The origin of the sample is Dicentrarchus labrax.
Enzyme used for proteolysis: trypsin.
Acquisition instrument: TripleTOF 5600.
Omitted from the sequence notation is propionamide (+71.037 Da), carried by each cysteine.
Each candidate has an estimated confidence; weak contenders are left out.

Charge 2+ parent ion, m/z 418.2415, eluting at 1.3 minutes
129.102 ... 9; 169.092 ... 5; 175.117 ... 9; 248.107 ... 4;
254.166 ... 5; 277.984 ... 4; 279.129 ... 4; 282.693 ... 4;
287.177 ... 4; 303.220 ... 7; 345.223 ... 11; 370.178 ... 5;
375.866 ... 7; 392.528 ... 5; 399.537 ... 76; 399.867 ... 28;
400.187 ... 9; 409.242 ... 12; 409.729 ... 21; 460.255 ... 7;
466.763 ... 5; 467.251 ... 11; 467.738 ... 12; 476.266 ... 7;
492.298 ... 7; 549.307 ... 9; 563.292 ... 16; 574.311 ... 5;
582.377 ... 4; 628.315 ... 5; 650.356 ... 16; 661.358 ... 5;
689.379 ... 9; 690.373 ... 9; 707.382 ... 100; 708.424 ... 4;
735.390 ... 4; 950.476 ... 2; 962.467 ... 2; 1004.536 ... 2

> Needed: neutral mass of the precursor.
834.468 Da; that is (m/z − 1.00728) times 2.

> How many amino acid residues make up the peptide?
Residue count: 8.

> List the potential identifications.
KGTGFGIR, probability 99%

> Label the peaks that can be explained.
175.117	y1
345.223	y3
492.298	y4
549.307	y5
650.356	y6
707.382	y7
287.177	b3
661.358	b7
689.379	y7-18
409.242	precursor-18^2+
409.729	precursor-17^2+

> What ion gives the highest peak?
The m/z 707.382 peak is y7, meaning the last 7 residues (GTGFGIR), charge 1+.

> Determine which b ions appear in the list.
b3 and b7.

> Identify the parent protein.
Serotransferrin (A0A8C4EL87), residues 163 to 170 (shared; other genes: 6).

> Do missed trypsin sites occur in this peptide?
Total missed: 1 (after K1).